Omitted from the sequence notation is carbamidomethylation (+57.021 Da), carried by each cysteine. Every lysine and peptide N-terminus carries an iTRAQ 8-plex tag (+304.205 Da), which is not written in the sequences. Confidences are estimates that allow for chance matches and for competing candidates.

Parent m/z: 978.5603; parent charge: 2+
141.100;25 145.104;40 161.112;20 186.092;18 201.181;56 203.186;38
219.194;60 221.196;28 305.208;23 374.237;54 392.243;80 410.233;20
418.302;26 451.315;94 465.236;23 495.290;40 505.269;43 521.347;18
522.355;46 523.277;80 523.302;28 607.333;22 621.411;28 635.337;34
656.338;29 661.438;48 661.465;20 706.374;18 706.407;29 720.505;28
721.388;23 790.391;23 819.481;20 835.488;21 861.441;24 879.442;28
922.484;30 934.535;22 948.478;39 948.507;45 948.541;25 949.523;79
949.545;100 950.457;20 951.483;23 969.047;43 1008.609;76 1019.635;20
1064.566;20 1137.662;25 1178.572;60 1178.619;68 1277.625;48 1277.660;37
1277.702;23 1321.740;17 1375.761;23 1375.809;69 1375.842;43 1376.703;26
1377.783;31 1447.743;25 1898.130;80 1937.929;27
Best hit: CGIAIEPSYPIK
Confidence: 98%
Monoisotopic mass: 1955.1011 Da | Explained intensity: 17% | Order not fixed by the main ion series: G2-I3, P7-Y9, P10-I11
Marked peaks:
451.315: y1
661.465: y3
1008.609: y6
1137.662: y7
1321.740: y9
465.236: b1
635.337: b3
706.374: b4
819.481: b5
948.507: b6
1277.660: b9-18

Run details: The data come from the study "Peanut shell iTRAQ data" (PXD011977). The sample was obtained from Arachis hypogaea. The sample: run type: fraction series; material: shell; extract: high-pH reversed-phase peptide fraction; itraq channels: mixed treatment conditions. Digestion protease: trypsin. For these measurements the instrument was TripleTOF 5600.